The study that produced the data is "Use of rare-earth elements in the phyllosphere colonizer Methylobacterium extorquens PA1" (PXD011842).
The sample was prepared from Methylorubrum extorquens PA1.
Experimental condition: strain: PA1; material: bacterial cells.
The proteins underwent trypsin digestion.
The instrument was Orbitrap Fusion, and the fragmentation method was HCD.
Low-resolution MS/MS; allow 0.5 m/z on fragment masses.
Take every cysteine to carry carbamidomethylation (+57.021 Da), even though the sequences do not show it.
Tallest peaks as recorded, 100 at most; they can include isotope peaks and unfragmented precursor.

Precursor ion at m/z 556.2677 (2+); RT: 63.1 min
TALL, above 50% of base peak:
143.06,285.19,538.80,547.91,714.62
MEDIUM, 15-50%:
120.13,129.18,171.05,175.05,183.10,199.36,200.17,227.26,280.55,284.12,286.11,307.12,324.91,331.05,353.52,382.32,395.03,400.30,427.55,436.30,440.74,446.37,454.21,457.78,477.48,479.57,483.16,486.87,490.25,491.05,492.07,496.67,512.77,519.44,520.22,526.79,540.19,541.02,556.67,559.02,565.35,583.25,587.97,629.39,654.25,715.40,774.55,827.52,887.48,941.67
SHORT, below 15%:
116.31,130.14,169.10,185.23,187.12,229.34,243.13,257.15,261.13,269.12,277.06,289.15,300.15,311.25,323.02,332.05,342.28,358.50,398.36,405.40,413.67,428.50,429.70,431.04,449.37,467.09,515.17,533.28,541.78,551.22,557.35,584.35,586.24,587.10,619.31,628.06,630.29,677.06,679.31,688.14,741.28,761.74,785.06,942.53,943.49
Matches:
* GLNIMEFCK - 0.99
Molecular formula: C48H78N12O14S2
Calculated monoisotopic mass: 1110.5202 Da
Share of listed intensity explained: 17%
Bonds covered: 5 of 8
Observed mass: 1110.521 Da
Stretches of unproven order: G1-L2, I4-M5, C8-K9
Labelled peaks:
ion	m/z
y2	307.12
y3	454.21
y4	583.25
y6	827.52
b2	171.05
b3	285.19
y2-18	289.15
a2	143.06
a3	257.15
imm. F	120.13
y4 isotope	584.35